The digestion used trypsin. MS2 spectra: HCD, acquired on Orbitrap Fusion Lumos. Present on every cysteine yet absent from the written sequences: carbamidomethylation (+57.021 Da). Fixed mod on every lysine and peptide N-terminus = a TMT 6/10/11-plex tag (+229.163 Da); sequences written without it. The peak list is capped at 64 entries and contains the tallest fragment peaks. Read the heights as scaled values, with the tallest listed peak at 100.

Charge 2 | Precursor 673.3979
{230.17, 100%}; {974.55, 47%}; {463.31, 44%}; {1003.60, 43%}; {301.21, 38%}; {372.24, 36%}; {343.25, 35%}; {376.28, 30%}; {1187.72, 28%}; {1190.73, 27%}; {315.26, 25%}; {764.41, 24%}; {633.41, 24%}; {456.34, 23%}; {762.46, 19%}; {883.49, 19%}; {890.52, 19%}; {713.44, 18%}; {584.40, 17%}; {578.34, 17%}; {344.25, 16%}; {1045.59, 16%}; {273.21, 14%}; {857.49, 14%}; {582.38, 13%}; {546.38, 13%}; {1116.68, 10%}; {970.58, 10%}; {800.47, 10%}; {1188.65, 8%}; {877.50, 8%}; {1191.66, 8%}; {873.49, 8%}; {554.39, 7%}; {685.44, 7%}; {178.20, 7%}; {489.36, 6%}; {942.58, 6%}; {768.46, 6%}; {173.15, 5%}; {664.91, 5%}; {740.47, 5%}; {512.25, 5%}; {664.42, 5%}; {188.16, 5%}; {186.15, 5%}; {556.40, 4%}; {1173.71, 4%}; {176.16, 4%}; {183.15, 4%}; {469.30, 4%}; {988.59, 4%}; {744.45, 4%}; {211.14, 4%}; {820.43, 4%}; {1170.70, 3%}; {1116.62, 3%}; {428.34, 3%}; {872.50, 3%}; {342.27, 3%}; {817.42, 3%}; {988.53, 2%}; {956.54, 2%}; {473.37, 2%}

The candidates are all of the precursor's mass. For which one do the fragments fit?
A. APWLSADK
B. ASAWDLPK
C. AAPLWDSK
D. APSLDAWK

Answer: C
Counting the matched b and y ions gives 4 for A, 3 for B, 13 for C and 3 for D.

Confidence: secure
Ion assignments: whole tag = 230.17, y6 = 974.55, y2 = 463.31, b1 = 301.21, b2 = 372.24, y1 = 376.28, y4 = 764.41, b6 = 883.49, y3 = 578.34, a2 = 344.25, y7 = 1045.59, a1 = 273.21, b4 = 582.38, y5 = 877.50, a4 = 554.39, b5 = 768.46, a5 = 740.47, PLWD internal = 512.25, b3 = 469.30, y6-H2O = 956.54
Apparently also in the isolation window: ILQESGLK/2 at m/z 673.43, with b2 = 456.34, y2 = 489.36, y3 = 546.38, b3 = 584.40, y4 = 633.41, b4 = 713.44, y5 = 762.46, b5 = 800.47, b6 = 857.49, y6 = 890.52, b7 = 970.58, y7 = 1003.60